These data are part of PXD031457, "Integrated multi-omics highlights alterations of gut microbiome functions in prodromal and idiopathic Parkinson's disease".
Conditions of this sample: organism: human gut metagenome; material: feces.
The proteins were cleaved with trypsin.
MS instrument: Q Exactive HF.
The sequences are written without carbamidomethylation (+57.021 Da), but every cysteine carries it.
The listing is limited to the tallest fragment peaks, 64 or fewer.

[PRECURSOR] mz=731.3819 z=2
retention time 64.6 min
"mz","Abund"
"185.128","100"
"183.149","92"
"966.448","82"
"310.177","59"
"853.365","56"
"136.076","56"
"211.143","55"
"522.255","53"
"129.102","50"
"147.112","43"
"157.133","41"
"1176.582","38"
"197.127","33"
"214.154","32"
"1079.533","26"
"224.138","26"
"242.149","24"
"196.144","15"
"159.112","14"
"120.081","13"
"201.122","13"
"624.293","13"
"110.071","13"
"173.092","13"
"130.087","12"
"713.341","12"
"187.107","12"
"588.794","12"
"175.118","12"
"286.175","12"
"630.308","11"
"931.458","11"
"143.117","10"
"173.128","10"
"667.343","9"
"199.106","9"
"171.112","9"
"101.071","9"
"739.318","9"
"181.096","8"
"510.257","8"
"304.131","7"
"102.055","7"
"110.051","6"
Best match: LATPIINDNAEYK [0.99]
PTMs: none; Formula: C65H104N16O22; Matched intensity: 72%; Bond coverage: 10 of 12; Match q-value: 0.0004; Residues the ladder does not order: L1-A2, A10-E11
Marked peaks: immonium E = 102.055; y1-H2O = 129.102; y1-NH3 = 130.087; immonium Y = 136.076; y1 = 147.112; a2 = 157.133; internal TP-CO = 171.112; internal AT = 173.092; internal TP-H2O = 181.096; internal PI-CO = 183.149; b2 = 185.128; internal TP = 199.106; internal PI = 211.143; b3 = 286.175; y2 = 310.177; y4 = 510.257; y10++ = 588.794; y5 = 624.293; y11-H2O++ = 630.308; internal PIINDN = 667.343; y6 = 739.318; y7 = 853.365; y8 = 966.448; y9 = 1079.533; y10 = 1176.582